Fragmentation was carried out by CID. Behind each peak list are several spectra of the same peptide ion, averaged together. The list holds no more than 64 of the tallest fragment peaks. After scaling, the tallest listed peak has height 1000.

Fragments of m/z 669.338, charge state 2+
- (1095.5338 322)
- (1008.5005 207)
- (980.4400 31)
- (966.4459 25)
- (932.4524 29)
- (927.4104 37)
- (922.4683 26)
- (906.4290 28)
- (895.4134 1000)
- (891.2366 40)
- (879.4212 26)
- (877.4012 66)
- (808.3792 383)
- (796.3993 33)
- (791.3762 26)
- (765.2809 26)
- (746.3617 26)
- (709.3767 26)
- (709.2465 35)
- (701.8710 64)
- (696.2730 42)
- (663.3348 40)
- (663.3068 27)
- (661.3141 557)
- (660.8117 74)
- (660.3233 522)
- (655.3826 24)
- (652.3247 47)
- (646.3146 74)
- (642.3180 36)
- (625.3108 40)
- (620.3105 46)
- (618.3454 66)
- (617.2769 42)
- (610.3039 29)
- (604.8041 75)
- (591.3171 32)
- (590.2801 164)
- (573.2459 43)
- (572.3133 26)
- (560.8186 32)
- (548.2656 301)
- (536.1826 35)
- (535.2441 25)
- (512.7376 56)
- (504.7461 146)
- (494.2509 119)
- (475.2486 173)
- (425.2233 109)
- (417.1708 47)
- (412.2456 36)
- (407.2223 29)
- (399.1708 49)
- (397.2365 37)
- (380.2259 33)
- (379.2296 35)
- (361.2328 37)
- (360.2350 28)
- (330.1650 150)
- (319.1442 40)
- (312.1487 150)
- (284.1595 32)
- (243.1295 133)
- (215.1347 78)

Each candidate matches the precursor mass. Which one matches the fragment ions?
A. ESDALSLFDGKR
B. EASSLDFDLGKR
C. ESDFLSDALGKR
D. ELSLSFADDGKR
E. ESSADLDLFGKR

D: ELSLSFADDGKR.

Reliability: 0.99
Ions assigned: 895.41 y8; 661.31 y6; 660.32 parent-H2O++; 808.38 y7; 1095.53 y10; 548.27 y10++; 1008.50 y9; 475.25 y4; 590.28 y5; 312.15 b3-H2O; 330.17 b3; 504.75 y9++; 243.13 b2; 425.22 b4-H2O; 215.13 a2; 604.80 y11++; 660.81 parent-NH3++; 877.40 y8-H2O; 573.25 y5-NH3; 360.24 y3; 791.38 y7-NH3